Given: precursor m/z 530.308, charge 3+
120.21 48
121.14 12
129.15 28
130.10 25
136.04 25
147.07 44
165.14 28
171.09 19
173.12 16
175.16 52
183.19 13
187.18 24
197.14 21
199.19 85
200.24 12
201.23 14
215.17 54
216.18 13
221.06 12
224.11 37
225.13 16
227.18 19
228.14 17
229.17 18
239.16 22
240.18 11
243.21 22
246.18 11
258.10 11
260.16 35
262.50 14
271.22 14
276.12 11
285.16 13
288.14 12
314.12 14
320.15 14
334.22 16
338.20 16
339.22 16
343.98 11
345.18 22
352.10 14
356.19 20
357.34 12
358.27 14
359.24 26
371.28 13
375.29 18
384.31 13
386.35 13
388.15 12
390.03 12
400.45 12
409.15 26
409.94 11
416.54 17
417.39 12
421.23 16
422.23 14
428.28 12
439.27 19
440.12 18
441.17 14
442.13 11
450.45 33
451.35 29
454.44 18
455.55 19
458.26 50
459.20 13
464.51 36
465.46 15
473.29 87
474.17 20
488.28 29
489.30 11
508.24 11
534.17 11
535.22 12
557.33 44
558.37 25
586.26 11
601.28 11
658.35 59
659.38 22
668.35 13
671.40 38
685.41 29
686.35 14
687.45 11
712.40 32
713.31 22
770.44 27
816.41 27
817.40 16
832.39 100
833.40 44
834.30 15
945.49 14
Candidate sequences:
1. KMVRELM(ox)QVVLAR, 55%
2. KM(ox)VRELMQVVLAR, 45%
Localization is not certain.
Source protein: AP-1 complex subunit sigma-1A (Ap1s1, P61967)
Protein positions: 30-42
Neutral mass: 1587.902 Da
Assignments (first sequence): 175.16 [y1]; 246.18 [y2]; 359.24 [y3]; 458.26 [y4]; 557.33 [y5]; 685.41 [y6]; 832.39 [y7]; 945.49 [y8]; 473.29 [y8^2]; 260.16 [b2]; 258.10 [b4^2]; 459.20 [y4 iso1]; 686.35 [y6 iso1]; 833.40 [y7 iso1]

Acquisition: Organism: Mus musculus. Tandem mass spectra were obtained on Orbitrap Fusion Lumos. Fragment masses are of low resolution, good to about 0.5 m/z.